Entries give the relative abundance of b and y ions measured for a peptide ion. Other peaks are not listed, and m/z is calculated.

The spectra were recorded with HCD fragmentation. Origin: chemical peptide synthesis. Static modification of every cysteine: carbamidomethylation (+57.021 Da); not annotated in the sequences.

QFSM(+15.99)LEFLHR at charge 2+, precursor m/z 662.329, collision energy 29
<peaks>
175.119 ... 90 y1
276.134 ... 20 b2
312.178 ... 61 y2
425.262 ... 43 y3
481.250 ... 17 y7 2+
524.766 ... 14 y8 2+
572.330 ... 82 y4
701.373 ... 100 y5
814.457 ... 73 y6
1048.524 ... 54 y8
1195.593 ... 14 y9
</peaks>

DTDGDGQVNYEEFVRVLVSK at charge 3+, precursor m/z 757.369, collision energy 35
<peaks>
147.113 ... 42 y1
217.082 ... 88 b2
234.145 ... 100 y2
332.109 ... 16 b3
333.213 ... 36 y3
351.237 ... 1 y6 2+
389.130 ... 17 b4
400.771 ... 2 y7 2+
446.297 ... 13 y4
474.305 ... 5 y8 2+
504.157 ... 13 b5
538.827 ... 10 y9 2+
545.366 ... 6 y5
561.179 ... 3 b6
603.348 ... 12 y10 2+
684.880 ... 23 y11 2+
689.237 ... 4 b7
701.467 ... 19 y6
741.901 ... 56 y12 2+
788.306 ... 3 b8
791.435 ... 40 y13 2+
800.535 ... 10 y7
855.465 ... 7 y14 2+
883.975 ... 34 y15 2+
941.489 ... 8 y16 2+
947.604 ... 16 y8
970.000 ... 16 y17 2+
1027.513 ... 18 y18 2+
1076.646 ... 21 y9
1205.689 ... 16 y10
1368.752 ... 4 y11
</peaks>

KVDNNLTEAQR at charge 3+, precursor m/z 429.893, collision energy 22
<peaks>
175.119 ... 4 y1
187.611 ... 1 y3 2+
228.171 ... 1 b2
229.124 ... 1 b4 2+
252.132 ... 1 y4 2+
286.145 ... 10 b5 2+
302.656 ... 9 y5 2+
303.178 ... 3 y2
342.687 ... 6 b6 2+
343.198 ... 3 b3
359.198 ... 1 y6 2+
374.215 ... 26 y3
393.211 ... 16 b7 2+
457.241 ... 6 b4
457.733 ... 1 b8 2+
493.251 ... 1 b9 2+
503.257 ... 63 y4
557.280 ... 1 b10 2+
571.283 ... 64 b5
580.289 ... 1 y10 2+
604.305 ... 100 y5
684.367 ... 16 b6
717.389 ... 2 y6
785.415 ... 2 b7
914.458 ... 1 b8
</peaks>

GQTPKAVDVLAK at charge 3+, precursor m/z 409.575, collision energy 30
<peaks>
147.113 ... 100 y1
186.087 ... 61 b2
218.150 ... 63 y2
287.135 ... 7 b3
331.234 ... 49 y3
422.269 ... 21 y8 2+
430.302 ... 39 y4
470.795 ... 59 y9 2+
521.319 ... 32 y10 2+
545.329 ... 54 y5
583.320 ... 7 b6
644.398 ... 24 y6
715.435 ... 69 y7
797.415 ... 5 b8
843.530 ... 26 y8
</peaks>

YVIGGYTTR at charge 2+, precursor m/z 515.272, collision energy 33
<peaks>
175.119 ... 4 y1
263.139 ... 37 b2
276.167 ... 1 y2
327.664 ... 1 y6 2+
376.223 ... 1 b3
377.214 ... 3 y3
384.206 ... 2 y7 2+
433.245 ... 1 b4
490.266 ... 1 b5
540.278 ... 3 y4
597.299 ... 13 y5
654.321 ... 75 y6
767.405 ... 100 y7
866.473 ... 6 y8
</peaks>

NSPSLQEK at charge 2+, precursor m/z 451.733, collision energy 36
<peaks>
147.113 ... 100 y1
202.082 ... 11 b2
276.155 ... 50 y2
351.195 ... 41 y6 2+
404.214 ... 9 y3
517.298 ... 36 y4
604.330 ... 80 y5
701.383 ... 43 y6
</peaks>

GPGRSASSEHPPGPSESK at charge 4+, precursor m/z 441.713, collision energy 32
<peaks>
147.113 ... 13 y1
155.081 ... 19 b2
184.606 ... 1 b4 2+
212.103 ... 1 b3
228.122 ... 1 b5 2+
234.145 ... 45 y2
263.640 ... 7 b6 2+
274.140 ... 6 y5 2+
351.177 ... 25 y7 2+
355.169 ... 1 b11 3+
363.187 ... 3 y3
368.204 ... 6 b4
387.520 ... 1 b12 3+
399.703 ... 100 y8 2+
406.527 ... 1 b13 3+
437.205 ... 3 y13 3+
450.219 ... 10 y4
483.723 ... 30 b10 2+
518.250 ... 4 y15 3+
526.273 ... 6 b6
532.249 ... 14 b11 2+
532.754 ... 9 y10 2+
537.257 ... 60 y16 3+
547.272 ... 17 y5
569.608 ... 9 y17 3+
576.270 ... 8 y11 2+
580.776 ... 12 b12 2+
604.294 ... 20 y6
609.286 ... 24 b13 2+
613.305 ... 4 b7
619.786 ... 9 y12 2+
698.821 ... 2 y14 2+
700.337 ... 1 b8
701.346 ... 72 y7
765.850 ... 2 b16 2+
798.399 ... 51 y8
829.380 ... 26 b9
966.439 ... 7 b10
</peaks>

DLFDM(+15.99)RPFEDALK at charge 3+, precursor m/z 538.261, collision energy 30
<peaks>
147.113 ... 16 y1
229.118 ... 19 b2
260.197 ... 6 y2
331.234 ... 10 y3
376.187 ... 1 b3
410.216 ... 1 y7 2+
446.261 ... 3 y4
488.267 ... 2 y8 2+
561.784 ... 35 y9 2+
575.304 ... 1 y5
619.298 ... 39 y10 2+
692.832 ... 100 y11 2+
722.372 ... 2 y6
819.425 ... 4 y7
</peaks>

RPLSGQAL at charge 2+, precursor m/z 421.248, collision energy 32
<peaks>
132.102 ... 52 y1
203.139 ... 26 y2
254.161 ... 7 b2
256.153 ... 2 b5 2+
320.182 ... 6 b6 2+
355.701 ... 3 b7 2+
367.245 ... 11 b3
454.277 ... 14 b4
511.299 ... 31 b5
639.357 ... 100 b6
710.394 ... 40 b7
</peaks>

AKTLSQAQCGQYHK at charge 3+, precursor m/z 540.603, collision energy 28
<peaks>
147.113 ... 6 y1
200.139 ... 34 b2
284.172 ... 6 y2
301.187 ... 6 b3
315.184 ... 3 b6 2+
316.661 ... 2 y5 2+
350.703 ... 4 b7 2+
396.677 ... 6 y6 2+
414.271 ... 6 b4
414.732 ... 3 b8 2+
447.235 ... 5 y3
460.706 ... 4 y7 2+
494.748 ... 2 b9 2+
496.224 ... 6 y8 2+
501.303 ... 2 b5
560.254 ... 5 y9 2+
575.294 ... 2 y4
603.770 ... 33 y10 2+
629.362 ... 7 b6
632.315 ... 16 y5
660.312 ... 23 y11 2+
700.399 ... 6 b7
710.836 ... 100 y12 2+
737.349 ... 3 b13 2+
774.883 ... 2 y13 2+
792.346 ... 26 y6
828.457 ... 4 b8
920.404 ... 6 y7
991.441 ... 6 y8
1119.500 ... 1 y9
1206.532 ... 3 y10
</peaks>

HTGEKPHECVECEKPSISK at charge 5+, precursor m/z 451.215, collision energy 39
<peaks>
147.113 ... 55 y1
234.145 ... 81 y2
239.114 ... 97 b2
296.135 ... 14 b3
347.229 ... 19 y3
359.491 ... 7 b9 3+
394.196 ... 18 b7 2+
425.178 ... 21 b4
434.261 ... 20 y4
458.717 ... 20 b8 2+
474.745 ... 20 y8 2+
531.314 ... 100 y5
538.733 ... 36 b9 2+
553.273 ... 12 b5
650.326 ... 14 b6
659.409 ... 20 y6
</peaks>

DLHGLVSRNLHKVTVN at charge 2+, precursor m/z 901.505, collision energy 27
<peaks>
133.061 ... 2 y1
232.129 ... 2 y2
333.177 ... 2 y3
366.177 ... 12 b3
423.199 ... 6 b4
432.245 ... 5 y4
536.283 ... 6 b5
553.309 ... 2 b10 2+
560.340 ... 16 y5
621.839 ... 10 b11 2+
635.351 ... 8 b6
685.886 ... 85 b12 2+
697.399 ... 9 y6
718.920 ... 2 y13 2+
722.383 ... 1 b7
735.420 ... 96 b13 2+
785.944 ... 46 b14 2+
787.450 ... 14 y14 2+
835.478 ... 100 b15 2+
843.992 ... 25 y15 2+
878.484 ... 4 b8
992.527 ... 3 b9
1105.611 ... 12 b10
1167.659 ... 5 y10
1242.670 ... 15 b11
1266.728 ... 4 y11
1370.765 ... 4 b12
1436.833 ... 2 y13
</peaks>

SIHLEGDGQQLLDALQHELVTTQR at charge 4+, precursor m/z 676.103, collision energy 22
<peaks>
175.119 ... 1 y1
201.123 ... 1 b2
202.616 ... 1 y3 2+
253.140 ... 3 y4 2+
302.674 ... 3 y5 2+
303.178 ... 2 y2
338.182 ... 2 b3
359.216 ... 1 y6 2+
376.682 ... 1 b7 2+
404.225 ... 4 y3
405.193 ... 3 b8 2+
451.266 ... 2 b4
469.222 ... 30 b9 2+
492.267 ... 4 y8 2+
505.273 ... 16 y4
508.611 ... 6 y13 3+
533.252 ... 72 b10 2+
546.305 ... 8 y14 3+
556.296 ... 5 y9 2+
580.309 ... 4 b5
588.992 ... 15 y15 3+
589.794 ... 50 b11 2+
604.341 ... 12 y5
612.838 ... 9 y10 2+
619.315 ... 2 b17 3+
631.678 ... 2 y16 3+
637.330 ... 6 b6
646.336 ... 14 b12 2+
648.357 ... 16 y11 2+
650.685 ... 1 y17 3+
662.329 ... 4 b18 3+
700.024 ... 3 b19 3+
703.849 ... 4 b13 2+
705.870 ... 70 y12 2+
708.034 ... 1 y19 3+
717.425 ... 2 y6
733.046 ... 1 b20 3+
739.368 ... 3 b14 2+
751.049 ... 1 y20 3+
752.357 ... 5 b7
762.412 ... 100 y13 2+
766.729 ... 1 b21 3+
788.743 ... 1 y21 3+
795.910 ... 1 b15 2+
809.379 ... 4 b8
818.954 ... 43 y14 2+
834.430 ... 1 y22 3+
846.468 ... 1 y7
859.939 ... 1 b16 2+
882.984 ... 18 y15 2+
937.437 ... 9 b9
983.527 ... 1 y8
992.990 ... 4 b18 2+
1049.532 ... 4 b19 2+
1065.496 ... 9 b10
1099.066 ... 1 b20 2+
1178.580 ... 2 b11
</peaks>

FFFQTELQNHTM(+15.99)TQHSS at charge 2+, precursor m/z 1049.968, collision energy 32
<peaks>
295.144 ... 100 b2
330.141 ... 46 y3
442.213 ... 18 b3
458.199 ... 6 y4
559.247 ... 9 y5
570.271 ... 8 b4
671.319 ... 6 b5
706.282 ... 7 y6
765.336 ... 8 y13 2+
800.361 ... 6 b6
807.330 ... 15 y7
885.401 ... 4 b14 2+
902.900 ... 6 y15 2+
913.445 ... 5 b7
944.389 ... 13 y8
976.434 ... 5 y16 2+
997.447 ... 3 b16 2+
1058.432 ... 15 y9
1186.491 ... 6 y10
1292.606 ... 4 b10
1299.575 ... 9 y11
1393.654 ... 5 b11
1428.617 ... 7 y12
1529.665 ... 11 y13
1769.795 ... 4 b14
</peaks>